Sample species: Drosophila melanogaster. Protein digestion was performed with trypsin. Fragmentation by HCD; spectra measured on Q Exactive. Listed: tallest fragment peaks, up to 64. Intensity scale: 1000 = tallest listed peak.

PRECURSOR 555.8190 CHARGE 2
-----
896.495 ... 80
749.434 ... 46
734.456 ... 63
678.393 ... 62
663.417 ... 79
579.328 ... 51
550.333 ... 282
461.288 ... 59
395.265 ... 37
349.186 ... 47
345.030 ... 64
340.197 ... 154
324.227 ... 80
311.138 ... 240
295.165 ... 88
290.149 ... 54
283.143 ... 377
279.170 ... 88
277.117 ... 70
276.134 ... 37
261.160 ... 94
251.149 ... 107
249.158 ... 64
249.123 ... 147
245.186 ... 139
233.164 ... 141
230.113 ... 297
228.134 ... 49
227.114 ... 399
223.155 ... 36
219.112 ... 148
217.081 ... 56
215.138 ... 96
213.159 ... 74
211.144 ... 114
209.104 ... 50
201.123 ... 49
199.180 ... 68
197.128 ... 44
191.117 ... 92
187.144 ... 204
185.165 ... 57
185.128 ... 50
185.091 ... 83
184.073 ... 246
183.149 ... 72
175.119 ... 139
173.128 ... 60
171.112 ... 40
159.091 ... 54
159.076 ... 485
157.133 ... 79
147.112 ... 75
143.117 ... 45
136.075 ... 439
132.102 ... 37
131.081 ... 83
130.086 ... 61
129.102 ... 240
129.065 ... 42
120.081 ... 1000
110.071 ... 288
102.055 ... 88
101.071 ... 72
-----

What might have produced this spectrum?
TIFAVGSFLR 0.99

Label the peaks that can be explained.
{"imm F": 120.081, "y1": 175.119, "a2": 187.144, "b2-H2O": 197.128, "b2": 215.138, "internal AVG": 228.134, "y5": 579.328, "y6": 678.393, "y7": 749.434, "y8": 896.495}

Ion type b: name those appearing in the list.
b2.